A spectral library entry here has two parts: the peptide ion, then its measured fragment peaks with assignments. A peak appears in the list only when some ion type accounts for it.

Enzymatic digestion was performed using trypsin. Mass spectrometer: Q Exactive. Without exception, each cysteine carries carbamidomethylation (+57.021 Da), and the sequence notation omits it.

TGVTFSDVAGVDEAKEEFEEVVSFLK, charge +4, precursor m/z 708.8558
159.077	355	b(2)
228.134	316	int VAG
240.134	228	b(3)-H2O
258.145	418	b(3)
260.197	499	y(2)
272.125	208	int GVD
316.114	193	int DEA
329.183	197	int EAK
334.175	234	int VSF
341.182	295	b(4)-H2O
343.161	273	int DVAG
359.193	284	b(4)
405.214	309	int GVTF
407.266	391	y(3)
451.184	204	int TFSD
494.298	999	y(4)
593.369	949	y(5)
692.435	609	y(6)
789.378	210	b(8)-H2O
807.379	281	b(8)
821.481	552	y(7)
891.443	241	y(15)-NH3^2
899.952	358	y(15)^2
950.512	273	y(8)
977.984	392	y(17)^2
1013.511	272	y(18)^2
1014.010	376	y(18)^2 13C
1226.639	204	y(10)
1355.672	391	y(11)
Confidence: firm, 99%

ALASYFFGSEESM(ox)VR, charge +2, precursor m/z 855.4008
157.133	562	a(2)
159.077	127	int AS
175.119	443	y(1)
185.128	923	b(2)
223.107	156	int SY-CO
251.102	209	int SY
256.166	276	b(3)
304.130	444	int ASY-H2O
322.140	176	int ASY
325.187	317	b(4)-H2O
343.199	221	b(4)
398.170	147	int SYF
488.253	162	b(5)-H2O
508.256	152	y(4)
573.301	134	y(5)-CH4SO
637.297	167	y(5)
766.339	130	y(6)
789.369	140	y(7)-CH4SO
846.399	882	y(8)-CH4SO
853.373	245	y(7)
910.392	988	y(8)
993.463	808	y(9)-CH4SO
1057.463	999	y(9)
1140.532	835	y(10)-CH4SO
1204.531	825	y(10)
1303.598	290	y(11)-CH4SO
1367.591	211	y(11)
1390.628	237	y(12)-CH4SO
1454.628	160	y(12)
Confidence: firm, 99%

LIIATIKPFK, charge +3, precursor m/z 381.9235
157.134	227	int IA-CO
173.092	39	int AT
185.129	164	int IA
187.144	88	int TI-CO
197.128	39	int TI-H2O
199.181	999	a(2)
215.139	38	int TI
217.134	102	int PF-CO
227.175	296	b(2)
242.186	89	int IK
245.129	88	int PF
268.165	137	int IAT-H2O
276.170	31	y(2)-H2O
286.177	78	int IAT
294.181	159	y(2)
343.235	11	int TIK
367.234	69	y(6)^2
373.223	95	y(3)-H2O
391.234	701	y(3)
393.747	41	y(7)-H2O^2
402.752	58	y(7)^2
414.270	23	int ATIK
459.295	29	y(8)^2
501.320	49	y(4)-H2O
519.330	188	y(4)
632.414	90	y(5)
733.461	308	y(6)
786.483	55	y(7)-H2O
804.498	458	y(7)
917.581	28	y(8)
Confidence: firm, 99%

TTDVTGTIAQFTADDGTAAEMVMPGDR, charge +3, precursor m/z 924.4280
173.129	87	int VT-CO
175.119	323	y(1)
185.092	76	b(2)-H2O
201.123	111	int VT
231.115	64	int MV
300.119	104	b(3)-H2O
318.129	182	b(3)
389.205	85	a(4)
417.198	101	b(4)
427.196	113	y(4)-NH3
444.221	999	y(4)
518.249	72	b(5)
575.261	626	b(6)
658.297	96	b(7)-H2O
674.330	341	y(6)
676.324	69	b(7)
771.393	148	b(8)-H2O
789.391	61	b(8)
805.369	318	y(7)
934.414	274	y(8)
960.507	87	a(10)
988.489	63	b(10)
1005.452	355	y(9)
1076.487	228	y(10)
1118.534	69	b(11)-NH3
1135.568	68	b(11)
1177.544	61	y(11)
1234.553	96	y(12)
1464.602	74	y(14)
1535.656	63	y(15)
Confidence: firm, 99%

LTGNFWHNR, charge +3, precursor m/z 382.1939
158.092	64	y(1)-NH3
159.092	273	imm(W)
175.119	457	y(1)
187.144	214	a(2)
215.139	176	b(2)
244.166	80	a(3)
255.108	78	int TGN-H2O
272.135	135	y(2)-NH3
273.118	212	int TGN
289.162	417	y(2)
319.140	68	int GNF
409.194	169	y(3)-NH3
420.185	72	int TGNF
426.221	999	y(3)
595.275	90	y(4)-NH3
612.301	762	y(4)
759.369	326	y(5)
873.412	119	y(6)
Confidence: firm, 99%